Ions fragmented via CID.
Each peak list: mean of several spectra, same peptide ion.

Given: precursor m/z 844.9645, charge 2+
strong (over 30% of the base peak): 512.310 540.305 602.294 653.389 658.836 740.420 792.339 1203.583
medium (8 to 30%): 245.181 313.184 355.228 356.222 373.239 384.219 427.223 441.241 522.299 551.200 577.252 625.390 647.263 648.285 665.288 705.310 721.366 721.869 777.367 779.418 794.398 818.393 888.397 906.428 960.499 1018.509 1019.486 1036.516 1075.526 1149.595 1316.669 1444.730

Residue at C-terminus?
Leucine or isoleucine (L/I)

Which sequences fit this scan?
1. AIAGAGVLSGYDQLQIL	firm

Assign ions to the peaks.
- y2, 245.18
- y3, 373.24
- y9, 1036.52
- y10, 1149.60
- b4, 313.18
- b5, 384.22
- b6, 441.24
- b7, 540.31
- b8, 653.39
- b9, 740.42
- b11, 960.50
- b12, 1075.53
- b13, 1203.58
- b14, 1316.67
- b15, 1444.73
- y3-18, 355.23
- y9-18, 1018.51
- y9-17, 1019.49
- b7-18, 522.30
- a5, 356.22
- a7, 512.31
- a8, 625.39